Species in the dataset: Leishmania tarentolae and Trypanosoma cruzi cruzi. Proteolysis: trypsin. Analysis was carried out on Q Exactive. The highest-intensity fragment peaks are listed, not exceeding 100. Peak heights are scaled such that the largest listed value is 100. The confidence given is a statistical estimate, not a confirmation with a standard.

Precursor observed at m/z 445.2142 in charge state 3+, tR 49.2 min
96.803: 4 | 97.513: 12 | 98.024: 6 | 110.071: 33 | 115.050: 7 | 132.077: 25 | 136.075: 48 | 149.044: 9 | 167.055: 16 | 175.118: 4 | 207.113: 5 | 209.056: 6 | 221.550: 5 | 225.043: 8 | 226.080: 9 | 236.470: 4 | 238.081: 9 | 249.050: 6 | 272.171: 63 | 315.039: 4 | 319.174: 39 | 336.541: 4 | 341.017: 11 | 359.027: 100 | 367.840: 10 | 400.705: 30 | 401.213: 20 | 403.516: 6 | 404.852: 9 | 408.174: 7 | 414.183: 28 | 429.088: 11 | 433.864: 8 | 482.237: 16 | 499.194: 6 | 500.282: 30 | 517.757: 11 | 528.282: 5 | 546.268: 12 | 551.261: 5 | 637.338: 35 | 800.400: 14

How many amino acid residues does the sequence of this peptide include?
11 amino acid residues.

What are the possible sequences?
#1 NQGAYYHVEPR [almost certain]

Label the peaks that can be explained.
immonium H at 110.07, immonium Y at 136.08, y1 at 175.12, b2-NH3 at 226.08, y2 at 272.17, y5++ at 319.17, y6++ at 400.71, y3 at 401.21, y7++ at 482.24, y4 at 500.28, y8++ at 517.76, y9++ at 546.27, y5 at 637.34, y6 at 800.40

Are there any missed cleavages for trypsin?
No missed cleavages.

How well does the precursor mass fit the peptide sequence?
Since the calculated m/z is 445.2143, the error works out to -0.2 ppm.

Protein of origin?
oxoglutarate dehydrogenase (succinyl-transferring) (C3747_85g203, A0A2V2WJP5, Trypanosoma cruzi), residues 953 to 963 (other genes whose proteins hold it: 3).

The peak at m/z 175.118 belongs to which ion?
m/z 175.118 is identified as y1, representing the last residue (R), charge 1+.